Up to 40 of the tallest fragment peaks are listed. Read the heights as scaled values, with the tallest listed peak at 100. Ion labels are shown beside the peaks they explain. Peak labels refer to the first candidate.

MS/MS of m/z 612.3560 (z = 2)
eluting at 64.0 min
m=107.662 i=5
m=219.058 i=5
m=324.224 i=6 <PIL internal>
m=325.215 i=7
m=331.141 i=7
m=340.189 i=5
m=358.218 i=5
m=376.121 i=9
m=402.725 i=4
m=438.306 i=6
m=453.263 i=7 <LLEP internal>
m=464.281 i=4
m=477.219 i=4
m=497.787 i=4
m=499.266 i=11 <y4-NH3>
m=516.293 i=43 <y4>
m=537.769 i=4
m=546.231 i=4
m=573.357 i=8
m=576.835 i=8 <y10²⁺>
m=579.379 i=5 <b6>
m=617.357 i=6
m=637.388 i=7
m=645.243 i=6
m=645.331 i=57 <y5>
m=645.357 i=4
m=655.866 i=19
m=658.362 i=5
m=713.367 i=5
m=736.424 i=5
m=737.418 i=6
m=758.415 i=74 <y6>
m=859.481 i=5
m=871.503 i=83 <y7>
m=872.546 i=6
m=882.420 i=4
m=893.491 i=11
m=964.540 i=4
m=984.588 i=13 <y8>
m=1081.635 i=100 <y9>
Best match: AAPILLEPIMR (high)
Elemental formula: C56H98N14O14S
Mass error: -10.9 ppm
Intensity explained: 70%
Bond coverage: 7 of 10
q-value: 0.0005
Observed mass: 1222.697 Da
Order not fixed by the main ion series: P8-R11

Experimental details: The proteins had been digested by trypsin.